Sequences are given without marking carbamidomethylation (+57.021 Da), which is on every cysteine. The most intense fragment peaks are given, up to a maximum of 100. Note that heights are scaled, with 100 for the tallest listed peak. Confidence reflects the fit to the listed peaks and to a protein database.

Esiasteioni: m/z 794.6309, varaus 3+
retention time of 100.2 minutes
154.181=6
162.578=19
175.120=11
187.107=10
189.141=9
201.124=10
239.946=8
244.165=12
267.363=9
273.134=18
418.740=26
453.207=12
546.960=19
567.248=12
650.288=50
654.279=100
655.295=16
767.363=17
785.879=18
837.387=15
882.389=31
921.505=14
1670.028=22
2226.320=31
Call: NWKDWEDDS(ph)DEDLSNYDR
Conf.: 90%
Other contenders: none in contention
Chemical formula: C97H133N26O43P
Monoisotopic mass: 2380.8757 Da
Precursor error: -2.0 ppm
Backbone bonds with an ion: 6 of 17
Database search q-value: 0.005
Measured neutral mass: 2380.871 Da
Cleavage: one end was not made by the enzyme
Assignments: 654.279 (y5), 882.389 (y7), 273.134 (a2), 767.363 (y6), 453.207 (y3), 567.248 (y4), 175.120 (y1)

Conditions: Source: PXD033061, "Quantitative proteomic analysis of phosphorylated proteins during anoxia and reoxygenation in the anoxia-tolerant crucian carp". Taxon: Carassius carassius. Sample details: material: brain; extract: phosphopeptides (TiO2 enrichment). Cleavage enzyme: trypsin. For these measurements the instrument was Q Exactive.